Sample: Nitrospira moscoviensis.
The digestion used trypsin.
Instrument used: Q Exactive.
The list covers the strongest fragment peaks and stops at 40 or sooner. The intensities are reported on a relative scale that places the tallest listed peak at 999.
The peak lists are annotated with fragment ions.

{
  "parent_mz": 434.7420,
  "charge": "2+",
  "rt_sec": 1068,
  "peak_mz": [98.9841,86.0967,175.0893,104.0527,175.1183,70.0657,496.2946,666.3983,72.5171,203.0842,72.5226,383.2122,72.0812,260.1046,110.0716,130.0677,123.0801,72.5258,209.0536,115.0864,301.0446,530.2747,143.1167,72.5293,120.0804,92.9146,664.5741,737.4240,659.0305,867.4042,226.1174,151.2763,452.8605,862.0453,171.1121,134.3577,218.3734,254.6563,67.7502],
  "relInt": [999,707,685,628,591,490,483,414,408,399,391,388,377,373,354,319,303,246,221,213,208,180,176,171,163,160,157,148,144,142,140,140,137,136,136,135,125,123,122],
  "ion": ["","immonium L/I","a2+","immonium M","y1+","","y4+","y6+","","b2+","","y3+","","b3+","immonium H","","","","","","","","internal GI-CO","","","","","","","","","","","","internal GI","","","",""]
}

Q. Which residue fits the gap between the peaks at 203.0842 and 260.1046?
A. The peaks are 57.0204 apart, matching glycine (G) with residue mass 57.0215.

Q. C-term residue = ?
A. That is arginine (R).

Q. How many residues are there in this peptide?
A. It contains 8 residues.

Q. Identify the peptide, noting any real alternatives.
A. MAGILAHR
Assignment confidence: firm

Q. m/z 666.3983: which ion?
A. m/z 666.3983 is identified as y6+, representing the last 6 residues (GILAHR), charge 1+.

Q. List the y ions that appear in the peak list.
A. y1, y3, y4 and y6.